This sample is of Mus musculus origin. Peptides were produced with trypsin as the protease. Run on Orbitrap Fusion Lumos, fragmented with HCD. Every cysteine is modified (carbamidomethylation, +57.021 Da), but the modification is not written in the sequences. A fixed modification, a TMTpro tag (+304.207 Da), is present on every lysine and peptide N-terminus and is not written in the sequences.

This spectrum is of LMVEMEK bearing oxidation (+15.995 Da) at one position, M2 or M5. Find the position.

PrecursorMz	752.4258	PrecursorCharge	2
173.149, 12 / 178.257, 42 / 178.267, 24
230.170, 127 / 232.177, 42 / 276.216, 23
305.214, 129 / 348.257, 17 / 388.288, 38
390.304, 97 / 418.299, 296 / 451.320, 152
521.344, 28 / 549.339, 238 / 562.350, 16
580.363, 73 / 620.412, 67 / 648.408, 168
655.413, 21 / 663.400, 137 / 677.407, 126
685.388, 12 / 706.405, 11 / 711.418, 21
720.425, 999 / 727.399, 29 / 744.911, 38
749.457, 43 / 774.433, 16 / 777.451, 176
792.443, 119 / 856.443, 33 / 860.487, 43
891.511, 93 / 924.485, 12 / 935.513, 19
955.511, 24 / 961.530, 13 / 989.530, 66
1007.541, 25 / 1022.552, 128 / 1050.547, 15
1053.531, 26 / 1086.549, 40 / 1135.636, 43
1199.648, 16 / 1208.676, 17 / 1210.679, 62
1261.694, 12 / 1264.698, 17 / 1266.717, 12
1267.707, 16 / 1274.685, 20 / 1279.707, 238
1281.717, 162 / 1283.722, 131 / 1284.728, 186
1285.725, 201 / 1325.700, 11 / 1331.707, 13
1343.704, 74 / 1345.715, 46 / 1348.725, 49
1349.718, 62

The modification is placed on M5, which gives LMVEM[Oxidation]EK. Take b2 at 549.339, b3 at 648.408 and b4 at 777.451: this evidence fits M5 and not M2.

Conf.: very strong, 99%
Interpreted peaks:
- y1, 451.320
- y2, 580.363
- y3, 727.399
- y4, 856.443
- y5, 955.511
- y6, 1086.549
- b1, 418.299
- b2, 549.339
- b3, 648.408
- b4, 777.451
- b5, 924.485
- b6, 1053.531
- y2-H2O, 562.350
- y3-CH4SO, 663.400
- y4-CH4SO, 792.443
- y5-CH4SO, 891.511
- y6-CH4SO, 1022.552
- b5-CH4SO, 860.487
- b6-CH4SO, 989.530
- a1, 390.304
- a2, 521.344
- a3, 620.412
- a4, 749.457
- precursor-CH4SO++, 720.425
- tag ion, 305.214